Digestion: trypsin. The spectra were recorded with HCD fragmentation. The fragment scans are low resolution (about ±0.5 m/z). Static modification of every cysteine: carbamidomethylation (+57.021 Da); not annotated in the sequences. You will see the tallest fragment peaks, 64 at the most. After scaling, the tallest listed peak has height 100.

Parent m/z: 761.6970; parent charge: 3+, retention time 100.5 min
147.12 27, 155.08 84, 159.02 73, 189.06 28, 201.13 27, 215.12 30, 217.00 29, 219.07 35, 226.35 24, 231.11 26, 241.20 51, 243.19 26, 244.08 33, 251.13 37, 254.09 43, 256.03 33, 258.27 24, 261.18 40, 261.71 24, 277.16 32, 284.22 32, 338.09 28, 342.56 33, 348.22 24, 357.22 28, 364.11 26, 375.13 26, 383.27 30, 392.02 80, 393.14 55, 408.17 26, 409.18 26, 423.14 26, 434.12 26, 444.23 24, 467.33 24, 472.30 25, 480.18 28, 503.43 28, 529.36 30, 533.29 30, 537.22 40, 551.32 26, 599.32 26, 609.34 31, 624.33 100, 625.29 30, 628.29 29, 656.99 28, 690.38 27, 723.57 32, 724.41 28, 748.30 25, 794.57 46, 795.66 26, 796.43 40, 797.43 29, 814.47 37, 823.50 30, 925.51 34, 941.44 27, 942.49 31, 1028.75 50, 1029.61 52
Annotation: y1 +K (147.12); y2 +N (261.18); y3 +F (408.17); y4 +E (537.22); y5 +S (624.33); y6 +V (723.57); y7 +A (794.57); y8 +F (941.44); y9 +S (1028.75); b5 (529.36); b8 +EGV (814.47); b12(2+) (628.29); y2-H2O (243.19); b4-NH3 (383.27); b8-H2O (796.43); a2 (159.02); a3 (258.27); b9 or y17(2+) (942.49); y5 13C (625.29); y7 13C (795.66)
Best candidate: ADVNEEGVQEALSFAVSEFNK (confidence 0.99)
PTMs: none | Elemental formula: C99H151N25O37 | Calculated monoisotopic mass: 2282.0703 Da | Backbone bonds with an ion: 11 of 20 | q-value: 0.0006 | Measured neutral mass: 2282.069 Da | Order taken from the database: A1-E5, E6-V8, Q9-L12